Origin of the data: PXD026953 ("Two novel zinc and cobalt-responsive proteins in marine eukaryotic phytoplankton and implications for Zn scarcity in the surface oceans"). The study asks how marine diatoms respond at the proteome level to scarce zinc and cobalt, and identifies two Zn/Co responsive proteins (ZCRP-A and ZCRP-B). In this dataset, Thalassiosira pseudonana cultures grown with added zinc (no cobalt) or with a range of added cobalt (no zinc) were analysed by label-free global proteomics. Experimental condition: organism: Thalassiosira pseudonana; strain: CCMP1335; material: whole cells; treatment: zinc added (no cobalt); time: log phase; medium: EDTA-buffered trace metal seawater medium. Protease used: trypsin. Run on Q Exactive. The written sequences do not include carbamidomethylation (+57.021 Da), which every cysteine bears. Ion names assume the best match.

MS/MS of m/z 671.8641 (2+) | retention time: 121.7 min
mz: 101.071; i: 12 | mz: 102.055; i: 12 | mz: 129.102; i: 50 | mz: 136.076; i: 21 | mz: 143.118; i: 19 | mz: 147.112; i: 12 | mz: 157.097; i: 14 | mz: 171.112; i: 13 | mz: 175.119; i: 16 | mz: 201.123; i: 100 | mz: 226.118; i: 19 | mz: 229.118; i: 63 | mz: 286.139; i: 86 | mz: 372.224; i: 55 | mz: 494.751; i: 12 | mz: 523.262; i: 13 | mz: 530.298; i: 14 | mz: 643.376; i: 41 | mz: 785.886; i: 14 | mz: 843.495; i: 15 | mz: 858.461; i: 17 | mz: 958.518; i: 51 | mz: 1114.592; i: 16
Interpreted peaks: 147.11 (y1 +K); 372.22 (y3 +PQ); 643.38 (y6 +ISA); 843.50 (y8 +SI); 958.52 (y9 +D); 229.12 (b2 +DL); 286.14 (b3 +G); 129.10 (y1-H2O); 201.12 (a2); 143.12 (LG-CO internal); 157.10 (GV internal); 171.11 (LG internal); 226.12 (PQ internal); 101.07 (imm Q)
Top hit: DLGVDSIISAPQK (very strong, 99%)
Modifications: none | Formula: C58H99N15O21 | Theoretical neutral mass: 1341.7140 Da | Bond coverage: 7 of 12 | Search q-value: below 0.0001 | From protein: Aminotransferase class V domain-containing protein (THAPSDRAFT_22208, B8BZ35) | Neutral mass: 1341.714 Da | Order taken from the database: D1-L2, S6-I7, I8-A10, P11-Q12